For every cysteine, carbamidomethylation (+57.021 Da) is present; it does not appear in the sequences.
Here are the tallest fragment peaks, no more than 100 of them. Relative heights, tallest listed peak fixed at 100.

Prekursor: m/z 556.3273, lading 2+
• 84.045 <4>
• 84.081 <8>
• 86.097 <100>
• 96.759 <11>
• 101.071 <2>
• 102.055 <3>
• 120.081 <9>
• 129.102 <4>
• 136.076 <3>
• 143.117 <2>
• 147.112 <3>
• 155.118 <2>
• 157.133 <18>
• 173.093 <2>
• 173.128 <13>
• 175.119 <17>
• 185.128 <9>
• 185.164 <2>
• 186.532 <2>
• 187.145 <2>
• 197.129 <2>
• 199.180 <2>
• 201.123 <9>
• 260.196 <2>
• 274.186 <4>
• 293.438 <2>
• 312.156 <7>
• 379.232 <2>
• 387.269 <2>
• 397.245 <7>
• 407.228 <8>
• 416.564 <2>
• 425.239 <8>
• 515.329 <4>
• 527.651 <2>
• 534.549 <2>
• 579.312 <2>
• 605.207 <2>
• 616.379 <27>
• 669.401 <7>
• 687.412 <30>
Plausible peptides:
1. (pyro)-QISLATQLVR	0.99
Elemental formula: C49H86N14O15; Monoisotopic mass: 1110.6397 Da; Mass error: +0.3 ppm; Intensity explained: 81%; Protein match: T-complex protein 1 subunit epsilon (TRIADDRAFT_37252, B3RQ14); Residues: 517-526; Precursor neutral mass: 1110.640 Da; Residues the ladder does not order: Q1-S3
Ion assignments: 84.045 is a1; 86.097 is imm(L/I); 101.071 is imm(Q); 157.133 is int. LA-28; 173.093 is int. AT; 173.128 is int. IS-28; 175.119 is y1; 185.128 is int. LA; 197.129 is a2; 201.123 is int. IS; 274.186 is y2; 312.156 is b3; 387.269 is y3; 397.245 is a4; 407.228 is b4-18; 425.239 is b4; 515.329 is y4; 579.312 is b6-18; 616.379 is y5; 669.401 is y6-18; 687.412 is y6

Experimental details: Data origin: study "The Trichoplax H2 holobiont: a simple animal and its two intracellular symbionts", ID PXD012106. The sample was obtained from Trichoplax sp. H2. Experimental condition: material: whole animals. The peptides result from digestion with trypsin. Instrument: Q Exactive (fragmentation by HCD).